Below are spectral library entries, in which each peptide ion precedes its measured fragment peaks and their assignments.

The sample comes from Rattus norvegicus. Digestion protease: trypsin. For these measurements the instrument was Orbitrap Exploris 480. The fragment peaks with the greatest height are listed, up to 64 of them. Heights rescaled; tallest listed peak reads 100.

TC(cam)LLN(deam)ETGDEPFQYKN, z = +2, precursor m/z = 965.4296
- 120.081 (12) (imm F)
- 129.066 (11)
- 129.102 (79)
- 136.076 (22) (imm Y)
- 147.113 (17)
- 175.119 (16)
- 178.053 (13)
- 185.092 (8)
- 201.124 (8)
- 210.025 (18)
- 213.088 (8)
- 216.098 (13)
- 226.118 (10)
- 226.320 (95)
- 226.337 (81)
- 226.352 (9)
- 227.049 (8)
- 228.134 (14)
- 234.090 (10) (a2)
- 256.130 (8)
- 258.109 (30)
- 258.145 (9)
- 261.156 (29) (y2)
- 262.086 (100) (b2)
- 274.122 (8)
- 284.160 (48)
- 292.166 (19)
- 311.171 (18)
- 315.167 (10)
- 339.166 (19)
- 346.209 (16)
- 357.177 (13)
- 373.187 (28) (int(PFQ))
- 375.170 (64) (b3)
- 375.198 (8)
- 424.218 (14) (y3)
- 488.254 (8) (b4)
- 516.316 (8)
- 536.251 (14) (int(PFQY))
- 552.279 (12) (y4)
- 617.359 (11)
- 641.364 (7)
- 654.323 (8)
- 664.345 (11) (int(PFQYK))
- 672.345 (8)
- 773.454 (11)
- 786.472 (28)
- 796.398 (26) (y6)
- 812.415 (20)
- 874.499 (11)
- 901.436 (23)
- 973.570 (15)
- 1054.546 (12)
- 1073.644 (8)
- 1097.496 (13) (y9)
- 1198.537 (13) (y10)
- 1201.697 (12)
- 1257.713 (16)
- 1258.718 (52)
- 1442.609 (24) (y12)
- 1540.778 (8)
- 1555.683 (10) (y13)
- 1573.876 (14)
- 1668.771 (9) (y14)
Estimated confidence: high

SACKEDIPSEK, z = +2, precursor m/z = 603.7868
- 129.102 (100) (y1-H2O)
- 131.081 (24) (a2)
- 143.118 (3)
- 147.113 (47) (y1)
- 159.076 (20) (b2)
- 171.112 (4)
- 175.119 (16)
- 185.092 (4) (int(PS))
- 187.071 (5)
- 187.144 (5)
- 201.123 (11)
- 215.139 (7)
- 226.318 (5)
- 226.335 (10)
- 232.111 (13) (int(CK))
- 244.165 (5)
- 246.108 (43)
- 258.145 (11) (y2-H2O)
- 260.197 (66)
- 262.151 (17)
- 276.155 (7) (y2)
- 314.134 (5) (int(PSE))
- 317.182 (25)
- 344.182 (7)
- 345.177 (72) (y3-H2O)
- 359.195 (6)
- 359.265 (13)
- 363.188 (7) (y3)
- 371.230 (4)
- 389.238 (3)
- 430.264 (8)
- 430.301 (8)
- 458.262 (15)
- 460.240 (41) (y4)
- 473.247 (5) (y8++)
- 476.180 (3) (int(CKED))
- 511.257 (4)
- 519.222 (4) (b5)
- 524.753 (7) (y9++)
- 560.269 (4) (y10++)
- 561.305 (3)
- 573.325 (11) (y5)
- 589.263 (4)
- 591.289 (5)
- 594.783 (5) (precursor-H2O++)
- 595.280 (8)
- 634.251 (12) (b6)
- 660.301 (3)
- 688.355 (9) (y6)
- 705.331 (15)
- 719.339 (4) (a7)
- 724.821 (3)
- 747.333 (12) (b7)
- 775.341 (3)
- 778.380 (4)
- 812.900 (3)
- 817.394 (19) (y7)
- 833.428 (6)
- 945.491 (5) (y8)
- 966.499 (3)
- 978.457 (5)
- 980.554 (7)
- 1021.508 (4)
- 1048.500 (6) (y9)
Estimated confidence: high